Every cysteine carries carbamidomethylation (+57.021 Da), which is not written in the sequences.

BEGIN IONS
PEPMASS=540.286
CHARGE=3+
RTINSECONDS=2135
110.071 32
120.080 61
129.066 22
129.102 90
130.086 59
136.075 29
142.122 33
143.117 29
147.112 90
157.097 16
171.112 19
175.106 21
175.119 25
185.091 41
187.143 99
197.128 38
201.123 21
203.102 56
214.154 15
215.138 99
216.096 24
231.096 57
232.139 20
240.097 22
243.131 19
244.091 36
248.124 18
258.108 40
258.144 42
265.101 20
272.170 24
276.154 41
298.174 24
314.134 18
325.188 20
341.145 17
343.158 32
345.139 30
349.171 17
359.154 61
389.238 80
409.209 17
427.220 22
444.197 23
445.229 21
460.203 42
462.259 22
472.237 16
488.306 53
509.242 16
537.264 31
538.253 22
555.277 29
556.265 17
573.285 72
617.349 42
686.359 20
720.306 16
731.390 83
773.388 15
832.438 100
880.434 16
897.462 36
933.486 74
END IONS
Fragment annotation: 147.112 -> y1, 276.154 -> y2, 389.238 -> y3, 488.306 -> y4, 617.349 -> y5, 731.390 -> y6, 832.438 -> y7, 933.486 -> y8, 215.138 -> b2, 445.229 -> b4, 573.285 -> b5, 129.102 -> y1-H2O, 130.086 -> y1-NH3, 258.144 -> y2-H2O, 197.128 -> b2-H2O, 298.174 -> b3-H2O, 427.220 -> b4-H2O, 555.277 -> b5-H2O, 187.143 -> a2, 175.106 -> internal TT-CO, 185.091 -> internal TT-H2O, 203.102 -> internal TT, 216.096 -> internal TN, 231.096 -> internal TE, 240.097 -> internal EQ-H2O, 243.131 -> internal LE, 244.091 -> internal NE, 258.108 -> internal EQ, 341.145 -> internal TEQ-H2O, 343.158 -> internal NEV, 345.139 -> internal TNE, 359.154 -> internal TEQ, 460.203 -> internal TTEQ, 472.237 -> internal TEQI
Peptide matches:
#1 ITTEQITTNEVLEK	near certain
Calculated monoisotopic mass: 1617.8461 Da
Precursor neutral mass: 1617.836 Da
Termini: one end was not made by the enzyme
Order not fixed by the main ion series: I1-T2, T3-E4

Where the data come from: The digestion used trypsin. MS2 spectra: HCD, acquired on Orbitrap Exploris 480.